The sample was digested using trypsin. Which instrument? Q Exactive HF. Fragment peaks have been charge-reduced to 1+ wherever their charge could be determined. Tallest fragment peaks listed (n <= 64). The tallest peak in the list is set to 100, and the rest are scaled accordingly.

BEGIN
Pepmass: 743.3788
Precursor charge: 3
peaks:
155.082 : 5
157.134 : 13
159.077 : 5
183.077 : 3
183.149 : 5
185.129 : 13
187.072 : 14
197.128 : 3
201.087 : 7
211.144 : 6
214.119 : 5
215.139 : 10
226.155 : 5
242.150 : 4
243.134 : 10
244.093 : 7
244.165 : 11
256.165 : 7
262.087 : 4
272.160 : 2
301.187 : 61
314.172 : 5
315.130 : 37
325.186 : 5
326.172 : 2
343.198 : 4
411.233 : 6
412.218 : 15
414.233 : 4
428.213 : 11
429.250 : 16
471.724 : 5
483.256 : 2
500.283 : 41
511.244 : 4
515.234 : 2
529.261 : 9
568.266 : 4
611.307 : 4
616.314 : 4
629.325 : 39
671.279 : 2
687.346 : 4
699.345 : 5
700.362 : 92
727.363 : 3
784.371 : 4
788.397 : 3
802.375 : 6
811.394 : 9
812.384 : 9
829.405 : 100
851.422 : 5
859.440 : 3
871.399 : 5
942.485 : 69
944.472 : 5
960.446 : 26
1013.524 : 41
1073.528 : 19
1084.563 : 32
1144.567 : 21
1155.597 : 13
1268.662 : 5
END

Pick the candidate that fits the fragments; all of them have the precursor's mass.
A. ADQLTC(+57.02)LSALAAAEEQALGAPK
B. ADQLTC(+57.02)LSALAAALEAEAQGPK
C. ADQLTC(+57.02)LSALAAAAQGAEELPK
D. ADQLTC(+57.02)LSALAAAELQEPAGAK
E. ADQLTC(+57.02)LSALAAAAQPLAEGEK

B, sequence ADQLTC(+57.02)LSALAAALEAEAQGPK. Matching the b and y ions to the spectrum gives 14 for A, 19 for B, 14 for C, 14 for D and 13 for E.

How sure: 99%
Annotated peaks:
244.165  y2
301.187  y3
429.250  y4
500.283  y5
629.325  y6
700.362  y7
829.405  y8
942.485  y9
1013.524  y10
1084.563  y11
1155.597  y12
187.072  b2
315.130  b3
428.213  b4
529.261  b5
802.375  b7
960.446  b9
1073.528  b10
1144.567  b11
226.155  y2-H2O
411.233  y4-H2O
412.218  y4-NH3
483.256  y5-NH3
811.394  y8-H2O
812.384  y8-NH3
671.279  b6-H2O
784.371  b7-H2O
871.399  b8-H2O
159.077  a2
155.082  internal GP
157.134  internal AL-CO
183.077  internal EA-H2O
185.129  internal AL
197.128  internal LT-H2O
201.087  internal EA
214.119  internal AAA
215.139  internal LT
242.150  internal QL
243.134  internal LE
244.093  internal DQ
256.165  internal ALA
262.087  internal TC(+57.02)
272.160  internal LSA
314.172  internal ALE
325.186  internal QLT-H2O
343.198  internal QLT